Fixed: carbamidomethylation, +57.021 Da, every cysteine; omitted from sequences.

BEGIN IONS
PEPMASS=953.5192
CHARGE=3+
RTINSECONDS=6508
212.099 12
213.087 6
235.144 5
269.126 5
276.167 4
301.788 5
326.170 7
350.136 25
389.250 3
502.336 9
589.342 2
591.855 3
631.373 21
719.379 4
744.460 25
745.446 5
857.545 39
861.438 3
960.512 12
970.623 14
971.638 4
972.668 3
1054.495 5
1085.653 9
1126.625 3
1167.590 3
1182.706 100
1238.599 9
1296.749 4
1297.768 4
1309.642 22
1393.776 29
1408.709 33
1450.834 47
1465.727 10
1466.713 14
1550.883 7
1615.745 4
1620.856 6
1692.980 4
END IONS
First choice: ADYVGNTPVHLAAVGPNPDILLELLTR
Posterior probability: 99%
Chemical formula: C129H208N34O39
Error: +0.7 ppm
Explained intensity: 77%
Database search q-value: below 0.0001
Protein match: asparaginase (SMACR_02617, A0A8S9A706)
Measured neutral mass: 2857.536 Da
Order not fixed by the main ion series: A1-Y3, V4-H10, T26-R27
Ion assignments: 1182.706 y10, 1450.834 y13, 857.545 y7, 1408.709 b14, 350.136 b3, 744.460 y6, 1309.642 b13, 631.373 y5, 970.623 y8, 1465.727 b15, 1085.653 y9, 502.336 y4, 1238.599 b12, 326.170 internal PDI, 213.087 internal PD, 269.126 internal GPN, 1054.495 b10, 1296.749 y11, 276.167 y2, 1167.590 b11, 389.250 y3, 591.855 y10 2+, 589.342 internal PVHLAA

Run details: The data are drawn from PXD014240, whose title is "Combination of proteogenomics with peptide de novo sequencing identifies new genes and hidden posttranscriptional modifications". organism=Sordaria macrospora. The sample: strain: R19027 (wild type); genotype: wild type; genome: PRJNA391581; material: mycelium; time: 7 days; medium: BMM liquid medium; method: trypsin digestion, pH 8. Proteolytic enzyme: trypsin.